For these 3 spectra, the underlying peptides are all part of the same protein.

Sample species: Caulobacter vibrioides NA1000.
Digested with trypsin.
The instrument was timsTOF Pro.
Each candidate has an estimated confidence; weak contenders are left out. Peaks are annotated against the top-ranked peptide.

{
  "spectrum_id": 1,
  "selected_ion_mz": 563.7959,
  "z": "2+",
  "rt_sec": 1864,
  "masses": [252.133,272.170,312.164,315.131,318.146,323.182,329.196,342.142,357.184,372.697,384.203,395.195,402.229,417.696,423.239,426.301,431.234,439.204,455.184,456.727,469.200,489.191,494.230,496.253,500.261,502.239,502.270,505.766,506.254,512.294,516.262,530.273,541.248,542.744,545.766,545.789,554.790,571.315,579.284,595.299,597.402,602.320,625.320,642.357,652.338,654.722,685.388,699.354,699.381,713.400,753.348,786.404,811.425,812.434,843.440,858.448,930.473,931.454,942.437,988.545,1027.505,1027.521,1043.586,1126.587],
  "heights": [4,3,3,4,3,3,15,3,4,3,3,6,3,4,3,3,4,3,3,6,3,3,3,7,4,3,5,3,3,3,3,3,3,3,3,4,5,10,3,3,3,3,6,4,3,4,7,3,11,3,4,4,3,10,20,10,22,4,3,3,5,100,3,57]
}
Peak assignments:
| m/z | ion |
|---|---|
| 312.164 | y3-NH3 |
| 329.196 | y3 |
| 456.727 | y10-H2O^2+ |
| 554.790 | precursor-H2O^2+ |
| 571.315 | y5 |
| 625.320 | y6-NH3 |
| 642.357 | y6 |
| 699.381 | y7 |
| 786.404 | y8 |
| 843.440 | y9 |
| 930.473 | y10 |
| 1027.521 | y11 |
| 1126.587 | precursor |
Call: VPSGSGAIEPGR, probability 0.99

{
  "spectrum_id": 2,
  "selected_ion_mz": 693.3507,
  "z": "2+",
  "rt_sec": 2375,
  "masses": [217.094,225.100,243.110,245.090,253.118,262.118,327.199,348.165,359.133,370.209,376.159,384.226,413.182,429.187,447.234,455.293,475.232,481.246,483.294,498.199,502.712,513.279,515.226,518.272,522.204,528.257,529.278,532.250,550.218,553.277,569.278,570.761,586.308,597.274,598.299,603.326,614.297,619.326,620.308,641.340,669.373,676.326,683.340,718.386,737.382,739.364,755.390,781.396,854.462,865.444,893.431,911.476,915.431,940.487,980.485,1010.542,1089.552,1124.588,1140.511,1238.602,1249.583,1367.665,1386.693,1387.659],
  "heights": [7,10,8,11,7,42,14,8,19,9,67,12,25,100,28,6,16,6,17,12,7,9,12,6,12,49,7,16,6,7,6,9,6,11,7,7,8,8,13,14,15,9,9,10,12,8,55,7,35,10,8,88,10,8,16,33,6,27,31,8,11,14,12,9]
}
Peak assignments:
| m/z | ion |
|---|---|
| 225.100 | y2-H2O |
| 243.110 | y2 |
| 245.090 | b2-NH3 |
| 262.118 | b2 |
| 348.165 | a3 |
| 359.133 | b3-NH3 |
| 370.209 | internal NVGV |
| 376.159 | b3 |
| 384.226 | internal GVNL |
| 429.187 | y3 |
| 447.234 | y8-H2O^2+ |
| 475.232 | b4 |
| 513.279 | internal NLVW |
| 515.226 | b5-NH3 |
| 528.257 | y4 |
| 532.250 | b5 |
| 614.297 | b6-NH3 |
| 641.340 | y5 |
| 737.382 | y6-H2O |
| 755.390 | y6 |
| 854.462 | y7 |
| 911.476 | y8 |
| 940.487 | b9-NH3 |
| 1010.542 | y9 |
| 1124.588 | y10 |
Call: FNNVGVNLVWSH, probability 0.99

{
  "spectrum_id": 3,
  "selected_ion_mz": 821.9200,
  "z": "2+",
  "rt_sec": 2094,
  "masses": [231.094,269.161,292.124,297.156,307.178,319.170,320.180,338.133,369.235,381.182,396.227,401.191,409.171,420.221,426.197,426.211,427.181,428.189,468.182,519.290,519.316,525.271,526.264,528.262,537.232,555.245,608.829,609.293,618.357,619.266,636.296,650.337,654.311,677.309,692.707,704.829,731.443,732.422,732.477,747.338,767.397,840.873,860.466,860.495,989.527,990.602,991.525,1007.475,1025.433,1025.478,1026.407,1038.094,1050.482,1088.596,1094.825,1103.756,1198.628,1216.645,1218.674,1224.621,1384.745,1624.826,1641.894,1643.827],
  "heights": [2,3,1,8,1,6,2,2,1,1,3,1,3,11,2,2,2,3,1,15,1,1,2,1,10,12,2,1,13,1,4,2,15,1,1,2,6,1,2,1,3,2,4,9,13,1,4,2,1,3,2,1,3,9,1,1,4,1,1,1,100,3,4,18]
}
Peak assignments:
| m/z | ion |
|---|---|
| 231.094 | a2 |
| 297.156 | internal PAQ |
| 319.170 | y3 |
| 338.133 | b3-H2O |
| 396.227 | internal PAQV |
| 409.171 | b4-H2O |
| 420.221 | y4 |
| 426.197 | internal EPAQ |
| 427.181 | b4 |
| 519.290 | y5 |
| 525.271 | internal PAQVE |
| 537.232 | b5-H2O |
| 555.245 | b5 |
| 608.829 | y11^2+ |
| 618.357 | y6 |
| 636.296 | b6-H2O |
| 654.311 | b6 |
| 731.443 | y7 |
| 860.495 | y8 |
| 989.527 | y9 |
| 1007.475 | b9-H2O |
| 1025.478 | b9 |
| 1088.596 | y10 |
| 1216.645 | y11 |
| 1384.745 | y13 |
Call: EEPAQVEEIVVTGSR, probability 0.99

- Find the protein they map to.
  TonB-dependent receptor (CCNA_02910, A0A0H3CBS1).

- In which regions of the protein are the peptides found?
  EEPAQVEEIVVTGSR (33-47), VPSGSGAIEPGR (244-255), FNNVGVNLVWSH (885-896).

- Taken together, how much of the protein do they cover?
  The peptides cover 39 of the 979 residues, i.e. 4%.